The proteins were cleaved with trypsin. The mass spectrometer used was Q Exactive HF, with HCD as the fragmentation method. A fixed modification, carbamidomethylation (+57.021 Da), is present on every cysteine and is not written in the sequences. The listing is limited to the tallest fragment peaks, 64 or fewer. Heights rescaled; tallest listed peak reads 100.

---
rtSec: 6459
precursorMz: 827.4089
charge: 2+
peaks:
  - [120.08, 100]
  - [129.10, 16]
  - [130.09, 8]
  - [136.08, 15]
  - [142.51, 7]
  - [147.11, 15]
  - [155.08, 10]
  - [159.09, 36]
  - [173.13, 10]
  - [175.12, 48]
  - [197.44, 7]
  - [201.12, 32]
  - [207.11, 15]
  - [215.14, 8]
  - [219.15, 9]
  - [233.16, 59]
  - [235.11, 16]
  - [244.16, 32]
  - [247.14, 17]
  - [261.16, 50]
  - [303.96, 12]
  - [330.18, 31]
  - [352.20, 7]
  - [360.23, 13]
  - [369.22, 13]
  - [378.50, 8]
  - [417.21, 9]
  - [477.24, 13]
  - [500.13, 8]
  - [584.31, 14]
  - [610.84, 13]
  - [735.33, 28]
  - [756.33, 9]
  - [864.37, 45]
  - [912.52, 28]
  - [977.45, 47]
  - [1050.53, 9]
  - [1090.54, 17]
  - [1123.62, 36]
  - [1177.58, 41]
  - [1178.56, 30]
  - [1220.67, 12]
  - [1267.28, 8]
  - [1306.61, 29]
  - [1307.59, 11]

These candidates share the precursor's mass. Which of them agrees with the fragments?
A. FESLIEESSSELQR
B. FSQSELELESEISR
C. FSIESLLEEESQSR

Result: C, FSIESLLEEESQSR. The matched b and y ions number 3 for A, 2 for B and 9 for C.

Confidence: 99%
Matched peaks: y_1 at 175.12, y_6 at 735.33, y_7 at 864.37, y_8 at 977.45, y_9 at 1090.54, y_11 at 1306.61, b_2 at 235.11, b_4 at 477.24, b_10 at 1177.58, b_3-H2O at 330.18, a_2 at 207.11, internal-SI-CO at 173.13, internal-SI at 201.12, imm F at 120.08